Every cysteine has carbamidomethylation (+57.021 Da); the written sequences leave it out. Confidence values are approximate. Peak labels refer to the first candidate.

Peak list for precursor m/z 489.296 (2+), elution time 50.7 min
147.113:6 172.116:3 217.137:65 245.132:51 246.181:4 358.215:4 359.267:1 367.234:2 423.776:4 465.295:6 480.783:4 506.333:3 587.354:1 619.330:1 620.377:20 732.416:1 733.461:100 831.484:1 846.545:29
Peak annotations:
147.11,y1
246.18,y2
359.27,y3
506.33,y4
620.38,y5
733.46,y6
367.23,y6++
846.55,y7
423.78,y7++
245.13,b2
358.22,b3
619.33,b5
732.42,b6
831.48,b7
217.14,a2
480.78,prec-NH3++
Candidates, best first:
- MLINFLVK	0.99
Elemental formula: C47H80N10O10S | Calculated monoisotopic mass: 976.5780 Da | Matched intensity: 96% | Bond coverage: 7 of 7 | Observed mass: 976.577 Da | Order taken from the database: none

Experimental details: Sample details: run type: standard. Dissociation method: HCD. Source: synthetic peptides.